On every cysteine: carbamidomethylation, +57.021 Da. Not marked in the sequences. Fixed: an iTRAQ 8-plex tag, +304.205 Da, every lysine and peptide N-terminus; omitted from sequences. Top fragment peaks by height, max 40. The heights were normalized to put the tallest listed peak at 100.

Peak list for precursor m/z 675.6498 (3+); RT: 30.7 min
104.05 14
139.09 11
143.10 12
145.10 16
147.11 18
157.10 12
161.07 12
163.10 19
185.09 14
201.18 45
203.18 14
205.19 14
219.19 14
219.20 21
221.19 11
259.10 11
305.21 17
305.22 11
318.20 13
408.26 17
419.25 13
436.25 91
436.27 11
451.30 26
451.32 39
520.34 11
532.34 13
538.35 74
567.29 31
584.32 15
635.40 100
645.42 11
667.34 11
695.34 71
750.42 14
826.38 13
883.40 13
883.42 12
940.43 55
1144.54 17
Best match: MMQMGGFGMDPSK [high]
Modified residues: only the fixed ones
Elemental formula: C72[13C]14H141N21[15N]2O24S4
Calculated mass: 2023.9813 Da
Error: -26.5 ppm
Cleavages seen: 11 of 12
Precursor neutral mass: 2023.928 Da
Stretches of unproven order: F7-G8
Labelled peaks: y3 635.40 | b1 436.25 | y2 538.35 | b3 695.34 | b6 940.43 | y1 451.32 | b2 567.29 | a1 408.26 | b8 1144.54 | y4 750.42 | internal PS 185.09 | Imm-M 104.05 | y3++ 318.20 | b4 826.38 | internal PS-CO 157.10 | b5 883.42 | y2-H2O 520.34 | a3 667.34

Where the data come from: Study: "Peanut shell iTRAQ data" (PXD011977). The material is from Arachis hypogaea. Experimental condition: run type: fraction series; material: shell; extract: high-pH reversed-phase peptide fraction; itraq channels: mixed treatment conditions. Cleavage enzyme: trypsin. Spectrometer: TripleTOF 5600.